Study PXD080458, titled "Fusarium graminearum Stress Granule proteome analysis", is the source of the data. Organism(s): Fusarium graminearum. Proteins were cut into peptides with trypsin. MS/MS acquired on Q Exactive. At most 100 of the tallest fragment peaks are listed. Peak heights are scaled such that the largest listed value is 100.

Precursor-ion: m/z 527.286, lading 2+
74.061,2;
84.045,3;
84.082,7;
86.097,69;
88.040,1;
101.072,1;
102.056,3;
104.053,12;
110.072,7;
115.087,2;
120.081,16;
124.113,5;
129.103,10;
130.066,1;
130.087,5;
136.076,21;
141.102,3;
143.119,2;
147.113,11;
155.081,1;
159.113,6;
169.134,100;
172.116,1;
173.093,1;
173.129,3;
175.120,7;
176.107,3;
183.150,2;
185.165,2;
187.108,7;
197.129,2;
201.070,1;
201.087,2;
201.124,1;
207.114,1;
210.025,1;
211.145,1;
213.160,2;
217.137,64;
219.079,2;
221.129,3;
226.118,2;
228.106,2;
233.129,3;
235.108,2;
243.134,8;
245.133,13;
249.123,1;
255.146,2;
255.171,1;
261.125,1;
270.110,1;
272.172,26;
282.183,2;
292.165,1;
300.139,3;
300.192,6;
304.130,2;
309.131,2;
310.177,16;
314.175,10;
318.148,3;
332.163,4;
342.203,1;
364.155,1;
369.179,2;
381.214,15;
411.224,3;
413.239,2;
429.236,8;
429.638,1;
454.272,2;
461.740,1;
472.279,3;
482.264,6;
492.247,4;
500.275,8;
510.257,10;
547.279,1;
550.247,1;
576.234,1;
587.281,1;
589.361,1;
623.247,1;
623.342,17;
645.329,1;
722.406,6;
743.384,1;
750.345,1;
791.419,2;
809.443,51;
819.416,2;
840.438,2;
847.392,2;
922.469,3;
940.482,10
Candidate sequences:
1. LMSVLEAYK	0.99
Modified residues: none
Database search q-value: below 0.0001
Protein match: Autophagy-related protein 6 (FUG_LOCUS541959, A0A2H3H9P1)
Species: Gibberella zeae
Fragment annotation:
86.097: imm L/I
217.137: a2
809.443: y7
136.076: imm Y
623.342: y5
310.177: y2
381.214: y3
245.133: b2
104.053: imm M
147.113: y1
510.257: y4
129.103: y1-H2O
940.482: y8
429.236: internal-SVLE
243.134: internal-LE
187.108: internal-SV
84.082: imm K-NH3
722.406: y6
159.113: internal-SV-CO
300.192: internal-SVL
130.087: y1-NH3
332.163: b3
492.247: y4-H2O
84.045: imm E-H2O
102.056: imm E
318.148: internal-MSV
922.469: y8-H2O
300.139: internal-MSV-H2O
219.079: internal-MS
235.108: internal-AY
201.087: internal-EA
282.183: internal-SVL-H2O
185.165: internal-VL-CO
213.160: internal-VL
413.239: internal-VLEA
207.114: internal-AY-CO
292.165: y2-H2O
342.203: internal-VLE
201.070: internal-MS-H2O
461.740: y8-H2O++
173.093: internal-EA-CO